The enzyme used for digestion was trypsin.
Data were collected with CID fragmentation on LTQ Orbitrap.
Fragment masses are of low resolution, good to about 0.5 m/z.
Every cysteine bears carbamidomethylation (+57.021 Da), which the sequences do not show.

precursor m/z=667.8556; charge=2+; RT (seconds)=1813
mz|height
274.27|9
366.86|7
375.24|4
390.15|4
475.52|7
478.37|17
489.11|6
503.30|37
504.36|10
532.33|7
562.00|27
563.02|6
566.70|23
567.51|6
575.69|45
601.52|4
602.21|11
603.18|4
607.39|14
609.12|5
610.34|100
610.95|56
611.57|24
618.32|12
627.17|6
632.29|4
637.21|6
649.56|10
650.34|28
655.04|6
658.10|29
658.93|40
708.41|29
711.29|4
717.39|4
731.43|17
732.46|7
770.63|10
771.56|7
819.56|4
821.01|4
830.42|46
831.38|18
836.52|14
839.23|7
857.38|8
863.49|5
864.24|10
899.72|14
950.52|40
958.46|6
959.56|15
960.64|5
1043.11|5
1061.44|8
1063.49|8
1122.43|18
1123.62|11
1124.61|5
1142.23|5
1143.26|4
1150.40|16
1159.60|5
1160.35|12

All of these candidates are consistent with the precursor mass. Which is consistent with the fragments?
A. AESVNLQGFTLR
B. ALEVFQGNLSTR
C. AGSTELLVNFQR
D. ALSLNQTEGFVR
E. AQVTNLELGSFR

D (ALSLNQTEGFVR). Matched b and y fragment ions: 3 for A, 4 for B, 3 for C, 16 for D and 5 for E.

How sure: 99%
Fragment annotation: 274.27 -> y2 | 478.37 -> y4 | 532.33 -> y9(2+) | 575.69 -> y10(2+) | 607.39 -> y5 | 610.34 -> b6-NH3 | 632.29 -> y11(2+) | 658.93 -> precursor-H2O(2+) | 708.41 -> y6 | 836.52 -> y7 | 857.38 -> b8 | 950.52 -> y8 | 1061.44 -> b10 | 1063.49 -> y9